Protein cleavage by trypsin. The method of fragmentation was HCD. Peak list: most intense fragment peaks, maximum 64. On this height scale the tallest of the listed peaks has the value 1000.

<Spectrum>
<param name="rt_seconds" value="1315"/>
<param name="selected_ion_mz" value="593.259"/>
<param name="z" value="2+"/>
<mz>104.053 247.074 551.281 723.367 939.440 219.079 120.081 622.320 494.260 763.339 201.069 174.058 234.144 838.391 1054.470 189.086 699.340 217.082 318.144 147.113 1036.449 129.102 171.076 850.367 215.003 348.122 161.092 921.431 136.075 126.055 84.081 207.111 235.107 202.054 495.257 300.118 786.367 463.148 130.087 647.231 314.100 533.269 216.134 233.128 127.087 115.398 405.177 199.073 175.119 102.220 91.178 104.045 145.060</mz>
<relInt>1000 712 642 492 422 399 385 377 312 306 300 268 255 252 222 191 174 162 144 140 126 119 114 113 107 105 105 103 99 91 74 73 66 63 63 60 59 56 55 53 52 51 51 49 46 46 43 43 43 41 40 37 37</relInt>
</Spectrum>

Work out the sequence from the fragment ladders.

The precursor, m/z 593.259 with charge state 2+, has neutral mass 1184.503 Da.

y-ion series, C-terminus onward, starting at 19.018 (water plus a proton):
y1 147.113: +128.095 = K
y2 234.144: +87.031 = S
y4 494.260: +260.116 = a gap, perhaps L/I + M(+15.99), or P + Y
y5 551.281: +57.021 = G
y6 622.320: +71.039 = A
y7 723.367: +101.047 = T
y8 838.391: +115.024 = D
y9 939.440: +101.049 = T
y10 1054.470: +115.030 = D
From the last y ion up to MH+: 131.04 = M

b ions in order from the N-terminus, measured from a proton (1.007):
b2 247.074: +246.067 = a gap, perhaps D + M
b3 348.122: +101.048 = T
b4 463.148: +115.026 = D

These steps get as far as MDTDTAG<gap 260.116>SK, leaving the gaps open.

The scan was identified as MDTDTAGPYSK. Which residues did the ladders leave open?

PY weighs 260.116, for the gap of 260.116.
Whole peptide: calculated 1184.502 Da, measured 1184.503.

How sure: near certain, 99%
Fragment ions:
- Imm-K-NH3, 84.081
- Imm-M, 104.053
- y1-H2O, 129.102
- y1-NH3, 130.087
- Imm-Y, 136.075
- y1, 147.113
- int. DT-CO, 189.086
- int. DT-H2O, 199.073
- y2-H2O, 216.134
- int. DT, 217.082
- a2, 219.079
- y2, 234.144
- b2, 247.074
- int. GPY, 318.144
- b3, 348.122
- int. GPYS, 405.177
- b4, 463.148
- y4, 494.260
- y5-H2O, 533.269
- y5, 551.281
- y6, 622.320
- y7, 723.367
- y8, 838.391
- y9-H2O, 921.431
- y9, 939.440
- y10-H2O, 1036.449
- y10, 1054.470